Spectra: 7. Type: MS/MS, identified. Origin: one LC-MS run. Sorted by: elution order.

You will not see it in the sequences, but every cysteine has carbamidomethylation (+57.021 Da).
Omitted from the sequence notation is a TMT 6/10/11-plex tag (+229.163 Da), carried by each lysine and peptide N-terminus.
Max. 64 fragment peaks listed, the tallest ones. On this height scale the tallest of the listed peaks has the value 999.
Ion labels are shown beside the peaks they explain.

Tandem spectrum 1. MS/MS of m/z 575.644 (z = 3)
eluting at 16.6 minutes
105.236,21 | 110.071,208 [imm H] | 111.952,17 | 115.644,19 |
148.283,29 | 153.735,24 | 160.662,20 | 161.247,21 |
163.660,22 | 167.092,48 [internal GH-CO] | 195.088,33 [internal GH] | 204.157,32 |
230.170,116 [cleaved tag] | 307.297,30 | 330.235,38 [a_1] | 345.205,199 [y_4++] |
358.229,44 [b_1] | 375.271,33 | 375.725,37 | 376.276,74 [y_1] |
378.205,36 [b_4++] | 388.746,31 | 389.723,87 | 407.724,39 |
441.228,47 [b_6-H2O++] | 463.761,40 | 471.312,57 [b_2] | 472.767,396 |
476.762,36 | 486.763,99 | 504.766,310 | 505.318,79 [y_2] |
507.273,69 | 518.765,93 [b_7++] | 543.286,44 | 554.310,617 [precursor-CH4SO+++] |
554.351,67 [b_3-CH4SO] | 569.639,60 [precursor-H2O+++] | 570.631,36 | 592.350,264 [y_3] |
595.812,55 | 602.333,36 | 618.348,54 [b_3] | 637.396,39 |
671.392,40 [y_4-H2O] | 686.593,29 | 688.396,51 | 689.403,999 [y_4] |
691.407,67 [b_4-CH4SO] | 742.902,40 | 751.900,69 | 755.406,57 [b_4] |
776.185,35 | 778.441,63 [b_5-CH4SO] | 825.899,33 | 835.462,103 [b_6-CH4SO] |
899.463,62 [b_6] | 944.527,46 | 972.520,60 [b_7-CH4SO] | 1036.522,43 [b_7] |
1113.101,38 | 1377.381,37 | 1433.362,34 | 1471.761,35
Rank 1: QLM[Oxidation]HSGHPSEK [99%]
Calculated mass: 1723.9081 Da; Source protein: Spectrin beta chain (SPTBN1, A0ABI7VQT8)

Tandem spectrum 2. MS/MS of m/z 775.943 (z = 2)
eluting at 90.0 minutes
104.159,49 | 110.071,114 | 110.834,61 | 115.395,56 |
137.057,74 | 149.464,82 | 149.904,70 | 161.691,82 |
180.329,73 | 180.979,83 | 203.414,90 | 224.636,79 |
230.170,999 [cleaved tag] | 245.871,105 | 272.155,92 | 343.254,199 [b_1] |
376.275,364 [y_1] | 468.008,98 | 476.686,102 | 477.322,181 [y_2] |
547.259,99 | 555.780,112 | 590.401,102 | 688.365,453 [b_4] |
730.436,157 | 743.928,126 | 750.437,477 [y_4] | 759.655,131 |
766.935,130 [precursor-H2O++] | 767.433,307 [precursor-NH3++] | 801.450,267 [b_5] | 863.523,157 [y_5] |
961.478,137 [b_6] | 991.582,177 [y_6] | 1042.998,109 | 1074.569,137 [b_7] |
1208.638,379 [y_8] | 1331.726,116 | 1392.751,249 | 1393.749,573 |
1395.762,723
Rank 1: LGCQICLTK [99%]
Calculated mass: 1549.8726 Da; Source protein: Adrenal ferredoxin (FDX1, A0ABI7XKX0)

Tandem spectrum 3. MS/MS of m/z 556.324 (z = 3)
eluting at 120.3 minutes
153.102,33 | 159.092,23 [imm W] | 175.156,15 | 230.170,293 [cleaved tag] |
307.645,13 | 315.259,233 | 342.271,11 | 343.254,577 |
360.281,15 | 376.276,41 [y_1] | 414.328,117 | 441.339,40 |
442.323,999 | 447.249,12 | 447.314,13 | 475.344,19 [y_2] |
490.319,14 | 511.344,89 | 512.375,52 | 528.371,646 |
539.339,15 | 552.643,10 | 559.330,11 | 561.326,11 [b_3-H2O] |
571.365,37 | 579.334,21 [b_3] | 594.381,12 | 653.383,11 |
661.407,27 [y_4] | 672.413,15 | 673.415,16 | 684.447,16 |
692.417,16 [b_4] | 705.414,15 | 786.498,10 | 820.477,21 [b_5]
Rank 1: VYSLQWGEVK [90%]
Calculated mass: 1665.9496 Da; Source protein: Acrosin (CFI, A0ABI7ZBP8)

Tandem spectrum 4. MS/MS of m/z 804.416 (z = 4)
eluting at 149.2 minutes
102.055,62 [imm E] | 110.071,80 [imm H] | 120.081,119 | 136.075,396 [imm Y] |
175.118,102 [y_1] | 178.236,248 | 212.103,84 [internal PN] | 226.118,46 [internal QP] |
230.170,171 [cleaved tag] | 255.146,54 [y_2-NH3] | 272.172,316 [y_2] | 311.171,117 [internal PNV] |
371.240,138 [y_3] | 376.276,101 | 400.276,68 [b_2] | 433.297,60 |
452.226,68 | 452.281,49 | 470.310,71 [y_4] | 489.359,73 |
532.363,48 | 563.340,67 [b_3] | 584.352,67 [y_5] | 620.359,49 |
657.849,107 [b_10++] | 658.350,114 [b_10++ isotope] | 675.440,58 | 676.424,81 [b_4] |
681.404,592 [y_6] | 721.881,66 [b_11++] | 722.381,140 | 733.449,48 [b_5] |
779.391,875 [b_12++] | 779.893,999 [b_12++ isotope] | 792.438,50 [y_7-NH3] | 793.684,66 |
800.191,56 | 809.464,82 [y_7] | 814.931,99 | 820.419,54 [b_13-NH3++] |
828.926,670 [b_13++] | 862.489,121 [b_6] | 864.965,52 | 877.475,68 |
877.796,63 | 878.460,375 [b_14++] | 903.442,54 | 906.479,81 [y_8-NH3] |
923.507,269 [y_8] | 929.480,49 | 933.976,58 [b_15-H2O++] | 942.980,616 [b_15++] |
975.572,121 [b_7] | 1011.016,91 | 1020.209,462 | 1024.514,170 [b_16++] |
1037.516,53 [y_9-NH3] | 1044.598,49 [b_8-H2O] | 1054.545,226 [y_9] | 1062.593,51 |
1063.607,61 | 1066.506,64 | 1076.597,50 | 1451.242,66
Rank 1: AVYLGELSHDQDVVEYIMNQPNVVPR [99%]
Calculated mass: 3213.6331 Da; Source protein: UDP-glucose glycoprotein glucosyltransferase 1 (UGGT1, A0ABI7YAP5)

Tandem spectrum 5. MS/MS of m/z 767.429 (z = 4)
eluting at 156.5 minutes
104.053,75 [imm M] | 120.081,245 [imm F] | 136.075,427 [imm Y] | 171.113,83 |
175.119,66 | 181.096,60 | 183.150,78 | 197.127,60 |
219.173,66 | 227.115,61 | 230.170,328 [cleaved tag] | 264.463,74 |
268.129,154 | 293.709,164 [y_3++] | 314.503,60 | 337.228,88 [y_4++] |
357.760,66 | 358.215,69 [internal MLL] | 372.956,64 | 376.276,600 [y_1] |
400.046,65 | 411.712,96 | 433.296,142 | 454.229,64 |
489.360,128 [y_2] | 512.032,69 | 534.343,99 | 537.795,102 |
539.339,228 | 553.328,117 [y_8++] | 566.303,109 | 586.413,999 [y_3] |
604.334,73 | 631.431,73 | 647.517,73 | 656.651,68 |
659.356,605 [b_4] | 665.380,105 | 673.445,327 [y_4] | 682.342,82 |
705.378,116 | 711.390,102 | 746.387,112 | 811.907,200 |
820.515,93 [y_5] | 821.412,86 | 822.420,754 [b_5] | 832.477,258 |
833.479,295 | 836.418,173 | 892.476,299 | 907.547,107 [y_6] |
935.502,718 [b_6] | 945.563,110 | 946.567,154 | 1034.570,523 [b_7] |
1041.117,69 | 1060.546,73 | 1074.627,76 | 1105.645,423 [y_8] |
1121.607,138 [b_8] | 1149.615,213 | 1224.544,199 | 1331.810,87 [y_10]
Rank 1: ESVNYLVSQQNMLLLPTSFSPLK [99%]
Calculated mass: 3065.6877 Da; Source protein: NIPSNAP domain-containing protein (NIPSNAP3B, A0ABI7WQD2)

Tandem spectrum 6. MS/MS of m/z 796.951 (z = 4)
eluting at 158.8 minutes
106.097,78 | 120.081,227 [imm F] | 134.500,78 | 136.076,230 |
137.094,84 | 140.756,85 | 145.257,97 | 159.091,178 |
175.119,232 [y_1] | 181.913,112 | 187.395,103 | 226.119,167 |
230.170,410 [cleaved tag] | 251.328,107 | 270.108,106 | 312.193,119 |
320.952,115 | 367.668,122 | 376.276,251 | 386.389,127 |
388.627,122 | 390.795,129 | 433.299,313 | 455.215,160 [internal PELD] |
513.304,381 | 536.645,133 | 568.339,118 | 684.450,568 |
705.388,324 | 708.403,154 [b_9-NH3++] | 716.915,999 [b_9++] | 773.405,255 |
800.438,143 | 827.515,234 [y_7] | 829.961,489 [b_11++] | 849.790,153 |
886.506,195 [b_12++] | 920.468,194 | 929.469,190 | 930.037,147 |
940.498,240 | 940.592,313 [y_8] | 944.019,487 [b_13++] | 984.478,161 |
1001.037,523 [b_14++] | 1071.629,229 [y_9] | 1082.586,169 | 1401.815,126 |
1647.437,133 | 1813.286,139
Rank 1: AEKPLFSSNPELDNLMIQAIQVLR [90%]
Calculated mass: 3183.7732 Da

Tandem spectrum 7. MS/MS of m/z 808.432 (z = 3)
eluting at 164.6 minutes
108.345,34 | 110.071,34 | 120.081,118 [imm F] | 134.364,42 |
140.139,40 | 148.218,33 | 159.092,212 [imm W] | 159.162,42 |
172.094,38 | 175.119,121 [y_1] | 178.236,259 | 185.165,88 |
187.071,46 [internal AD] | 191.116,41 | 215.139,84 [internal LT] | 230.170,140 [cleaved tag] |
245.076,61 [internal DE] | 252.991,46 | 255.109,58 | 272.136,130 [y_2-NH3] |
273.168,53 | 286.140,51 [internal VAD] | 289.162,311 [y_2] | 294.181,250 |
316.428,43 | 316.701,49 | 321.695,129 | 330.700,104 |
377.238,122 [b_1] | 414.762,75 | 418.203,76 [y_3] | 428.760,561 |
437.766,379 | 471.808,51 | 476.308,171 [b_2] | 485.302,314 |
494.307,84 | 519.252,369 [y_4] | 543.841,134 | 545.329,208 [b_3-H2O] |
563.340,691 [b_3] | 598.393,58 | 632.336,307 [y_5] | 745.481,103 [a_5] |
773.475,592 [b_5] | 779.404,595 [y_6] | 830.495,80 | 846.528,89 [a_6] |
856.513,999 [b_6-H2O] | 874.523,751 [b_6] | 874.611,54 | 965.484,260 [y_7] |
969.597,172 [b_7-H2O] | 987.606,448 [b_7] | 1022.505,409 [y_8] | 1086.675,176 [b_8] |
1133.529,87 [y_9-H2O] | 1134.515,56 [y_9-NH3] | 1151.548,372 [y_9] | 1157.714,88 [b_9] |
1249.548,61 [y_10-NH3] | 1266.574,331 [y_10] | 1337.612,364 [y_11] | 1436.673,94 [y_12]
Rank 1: FVSPLTLVADEGWFITENR [99%]
Calculated mass: 2422.2736 Da; Source protein: glycerophosphocholine cholinephosphodiesterase (ENPP6, A0ABI7WY19)

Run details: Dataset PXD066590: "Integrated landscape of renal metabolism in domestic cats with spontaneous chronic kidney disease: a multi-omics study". Organism(s): Felis catus. Recorded for this sample: material: kidney medulla. The digestion used trypsin. Source instrument: Orbitrap Fusion Lumos.